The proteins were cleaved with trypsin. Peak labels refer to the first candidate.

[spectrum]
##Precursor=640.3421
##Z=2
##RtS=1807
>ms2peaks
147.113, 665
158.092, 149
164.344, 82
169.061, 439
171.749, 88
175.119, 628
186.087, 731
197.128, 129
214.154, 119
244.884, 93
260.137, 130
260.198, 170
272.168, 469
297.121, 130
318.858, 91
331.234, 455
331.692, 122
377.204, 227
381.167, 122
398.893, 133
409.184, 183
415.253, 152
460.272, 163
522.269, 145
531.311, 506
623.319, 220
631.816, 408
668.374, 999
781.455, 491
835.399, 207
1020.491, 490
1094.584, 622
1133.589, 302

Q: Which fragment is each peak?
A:
ion	m/z
y1 +K	147.11
y2 +I	260.20
y3 +A	331.23
y4 +E	460.27
y5 +A	531.31
y6 +H	668.37
y7 +I	781.46
y10 +GQQ	1094.58
b2 +GQ	186.09
b10	1020.49
b11 +I	1133.59
b2-17	169.06
a2	158.09
prec-17(2+)	631.82
HAEA internal	409.18

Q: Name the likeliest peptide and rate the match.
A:
  GQGQQIHAEAIK | 99%

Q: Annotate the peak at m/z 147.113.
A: The peak at m/z 147.113 is the ion y1, which here means the last residue (K), charge 1+.

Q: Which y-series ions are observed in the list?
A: y1, y2, y3, y4, y5, y6, y7 and y10.